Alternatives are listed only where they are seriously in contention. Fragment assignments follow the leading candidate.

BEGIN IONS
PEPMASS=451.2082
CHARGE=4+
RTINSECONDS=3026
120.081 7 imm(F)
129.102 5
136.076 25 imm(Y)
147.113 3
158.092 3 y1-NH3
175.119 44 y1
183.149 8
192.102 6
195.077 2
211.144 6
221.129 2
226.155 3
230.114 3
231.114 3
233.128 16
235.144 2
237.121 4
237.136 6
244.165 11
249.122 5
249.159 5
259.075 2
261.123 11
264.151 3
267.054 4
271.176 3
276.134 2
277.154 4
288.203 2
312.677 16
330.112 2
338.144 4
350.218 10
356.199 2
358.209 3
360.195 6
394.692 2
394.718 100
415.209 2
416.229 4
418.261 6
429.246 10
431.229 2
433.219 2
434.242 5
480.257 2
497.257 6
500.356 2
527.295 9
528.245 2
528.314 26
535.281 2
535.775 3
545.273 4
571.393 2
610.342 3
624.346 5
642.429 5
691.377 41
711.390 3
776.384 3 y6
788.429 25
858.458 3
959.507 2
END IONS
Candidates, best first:
#1 QSTVDPTHC(+57.02)PYGHFR [50%]
Neutral mass: 1800.804 Da

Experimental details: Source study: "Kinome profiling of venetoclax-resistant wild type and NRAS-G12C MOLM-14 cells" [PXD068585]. Material from Homo sapiens was analysed. The study asks how acute myeloid leukemia cells become resistant to venetoclax and gilteritinib, with RAS pathway stimulation as the suspected cause. Kinome profiling by multiplexed kinase inhibitor bead enrichment compared MOLM-14 cells with wild type or G12C-mutant NRAS, either treatment-naive or venetoclax resistant. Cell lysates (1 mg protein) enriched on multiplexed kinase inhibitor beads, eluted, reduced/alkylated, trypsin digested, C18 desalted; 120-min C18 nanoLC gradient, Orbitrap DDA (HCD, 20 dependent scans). The sample: strain: MOLM-14; material: cells; genotype: NRAS G12C; extract: multiplexed kinase inhibitor bead enrichment. Digest: trypsin. The fragmentation method was HCD, and the measurements were made on Q Exactive HF.